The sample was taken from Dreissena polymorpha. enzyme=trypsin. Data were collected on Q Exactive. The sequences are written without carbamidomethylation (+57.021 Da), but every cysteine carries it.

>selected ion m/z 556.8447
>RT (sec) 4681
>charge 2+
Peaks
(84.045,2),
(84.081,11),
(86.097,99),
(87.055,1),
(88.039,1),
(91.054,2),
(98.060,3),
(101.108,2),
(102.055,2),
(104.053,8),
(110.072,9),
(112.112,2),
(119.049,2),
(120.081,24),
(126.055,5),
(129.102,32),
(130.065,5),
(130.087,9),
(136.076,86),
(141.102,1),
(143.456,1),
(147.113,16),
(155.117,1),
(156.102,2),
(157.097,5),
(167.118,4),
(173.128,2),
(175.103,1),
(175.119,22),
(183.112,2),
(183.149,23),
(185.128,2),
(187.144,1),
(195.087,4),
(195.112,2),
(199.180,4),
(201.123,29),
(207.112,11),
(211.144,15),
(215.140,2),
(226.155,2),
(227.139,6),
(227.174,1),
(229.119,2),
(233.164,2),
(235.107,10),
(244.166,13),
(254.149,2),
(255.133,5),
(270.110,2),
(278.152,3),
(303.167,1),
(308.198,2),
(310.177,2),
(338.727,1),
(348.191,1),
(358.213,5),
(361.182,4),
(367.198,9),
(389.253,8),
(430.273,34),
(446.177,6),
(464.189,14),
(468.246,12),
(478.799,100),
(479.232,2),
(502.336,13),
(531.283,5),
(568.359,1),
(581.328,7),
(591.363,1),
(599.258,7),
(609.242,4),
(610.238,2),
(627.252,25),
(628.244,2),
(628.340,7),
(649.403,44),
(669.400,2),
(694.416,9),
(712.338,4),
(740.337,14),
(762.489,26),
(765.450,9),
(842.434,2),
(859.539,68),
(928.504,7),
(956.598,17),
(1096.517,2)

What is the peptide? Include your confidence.
- GVPPLFITLR (confidence 99%)

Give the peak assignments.
Imm-L/I 86.097 | Imm-F 120.081 | a2 129.102 | b2 157.097 | int(PP-CO) 167.118 | y1 175.119 | int(PL-CO) 183.149 | int(IT-CO) 187.144 | int(PP) 195.112 | int(PL) 211.144 | int(IT) 215.140 | a3 226.155 | b3 254.149 | int(PPL) 308.198 | int(PLF) 358.213 | y3 389.253 | y7²⁺ 430.273 | y8²⁺ 478.799 | y4 502.336 | y5 649.403 | int(PPLFIT) 669.400 | y6 762.489 | y7 859.539 | y8 956.598
Another precursor seems to contribute: HGGPDYIYALLTGYK, charge 3, m/z 556.62; its peaks: y1 147.113 | b2 195.087 | y2 310.177 | y3 367.198 | b5 464.189 | y4 468.246 | y5 581.328 | b6 627.252 | y6 694.416 | b7 740.337 | y7 765.450